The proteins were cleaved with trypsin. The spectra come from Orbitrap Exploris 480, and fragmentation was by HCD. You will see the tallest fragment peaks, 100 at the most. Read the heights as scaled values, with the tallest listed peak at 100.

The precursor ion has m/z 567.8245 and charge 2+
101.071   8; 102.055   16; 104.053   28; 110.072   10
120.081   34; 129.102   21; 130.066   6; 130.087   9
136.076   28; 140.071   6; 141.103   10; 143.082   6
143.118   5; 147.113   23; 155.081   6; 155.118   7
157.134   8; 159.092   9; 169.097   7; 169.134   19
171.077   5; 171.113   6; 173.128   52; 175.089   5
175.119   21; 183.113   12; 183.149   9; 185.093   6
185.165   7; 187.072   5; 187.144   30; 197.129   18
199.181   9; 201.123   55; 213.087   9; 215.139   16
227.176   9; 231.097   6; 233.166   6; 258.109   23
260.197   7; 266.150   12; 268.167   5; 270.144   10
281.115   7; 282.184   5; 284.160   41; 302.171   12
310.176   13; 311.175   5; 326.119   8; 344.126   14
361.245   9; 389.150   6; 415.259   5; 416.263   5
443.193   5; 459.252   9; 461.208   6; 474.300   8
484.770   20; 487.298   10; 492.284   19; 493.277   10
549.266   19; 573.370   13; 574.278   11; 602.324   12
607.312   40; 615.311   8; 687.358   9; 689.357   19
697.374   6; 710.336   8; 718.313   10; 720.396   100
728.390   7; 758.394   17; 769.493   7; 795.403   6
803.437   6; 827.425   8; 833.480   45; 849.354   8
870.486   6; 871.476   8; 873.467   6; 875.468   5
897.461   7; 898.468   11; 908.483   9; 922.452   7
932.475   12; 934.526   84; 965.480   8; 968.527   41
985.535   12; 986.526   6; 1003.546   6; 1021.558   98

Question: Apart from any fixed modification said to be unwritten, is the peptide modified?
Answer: No modifications to list.

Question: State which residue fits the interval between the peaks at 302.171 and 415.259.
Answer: The interval measures 113.088 and matches leucine or isoleucine (L/I), residue mass 113.084.

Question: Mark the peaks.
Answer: 147.113 y(1) +K, 260.197 y(2) +L, 361.245 y(3) +T, 492.284 y(4) +M, 607.312 y(5) +D, 720.396 y(6) +L, 833.480 y(7) +L, 934.526 y(8) +T, 1021.558 y(9) +S, 201.123 b(2) +IS, 302.171 b(3) +T, 415.259 b(4) +L, 129.102 y(1)-H2O, 130.087 y(1)-NH3, 459.252 y(8)-NH3(2+), 1003.546 y(9)-H2O, 183.113 b(2)-H2O, 284.160 b(3)-H2O, 173.128 a(2), 187.144 internal-TL-CO, 197.129 internal-TL-H2O, 199.181 internal-LL-CO, 215.139 internal-TL, 227.176 internal-LL, 461.208 internal-LDMT, 104.053 M immonium

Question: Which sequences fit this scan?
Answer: ISTLLDMTLK (prob. 0.99)
Further peaks fit a co-eluting peptide: RPGWSLEALSDAALGR, charge 3, m/z 566.96; its peaks: 175.119 y(1), 416.263 y(4), 487.298 y(5), 602.324 y(6), 689.357 y(7), 697.374 b(6), 897.461 b(8)